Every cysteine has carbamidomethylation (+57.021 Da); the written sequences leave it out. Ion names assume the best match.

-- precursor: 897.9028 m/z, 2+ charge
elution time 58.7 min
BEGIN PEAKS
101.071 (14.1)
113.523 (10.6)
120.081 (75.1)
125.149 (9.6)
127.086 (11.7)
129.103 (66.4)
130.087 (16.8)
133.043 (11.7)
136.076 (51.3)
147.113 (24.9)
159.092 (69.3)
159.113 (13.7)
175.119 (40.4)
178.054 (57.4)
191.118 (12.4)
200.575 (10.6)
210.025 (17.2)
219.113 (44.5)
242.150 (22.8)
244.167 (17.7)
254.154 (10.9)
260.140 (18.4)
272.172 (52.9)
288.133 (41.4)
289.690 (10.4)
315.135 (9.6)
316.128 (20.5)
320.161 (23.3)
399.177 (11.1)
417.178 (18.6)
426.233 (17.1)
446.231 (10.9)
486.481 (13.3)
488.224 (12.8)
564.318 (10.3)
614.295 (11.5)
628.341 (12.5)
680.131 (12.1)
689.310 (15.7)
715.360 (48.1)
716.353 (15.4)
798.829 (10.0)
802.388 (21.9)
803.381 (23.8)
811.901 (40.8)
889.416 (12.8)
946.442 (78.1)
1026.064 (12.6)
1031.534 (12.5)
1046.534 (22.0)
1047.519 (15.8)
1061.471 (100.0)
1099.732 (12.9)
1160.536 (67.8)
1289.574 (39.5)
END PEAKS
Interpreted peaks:
mz,ion
120.081,Imm-F
133.043,Imm-C(cam)
159.092,Imm-W
175.119,y1
191.118,a2
219.113,b2
260.140,int(TW-CO)
272.172,y2
288.133,int(TW)
316.128,int(WE)
320.161,b3
417.178,int(TWE)
715.360,y6
802.388,y7
889.416,y8
946.442,y9
1061.471,y10
1160.536,y11
1289.574,y12
Rank 1: FATWEVDGSSPSCVPR (fairly confident, 90%)
Mods: only the fixed ones | Theoretical neutral mass: 1793.8043 Da | Neutral mass: 1793.791 Da | Order taken from the database: F1-A2, P11-V14

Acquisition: Source species: Homo sapiens. Experimental condition: material: colon tissue; method: LC-MS/MS, Q Exactive HF. How were the ions fragmented? By HCD.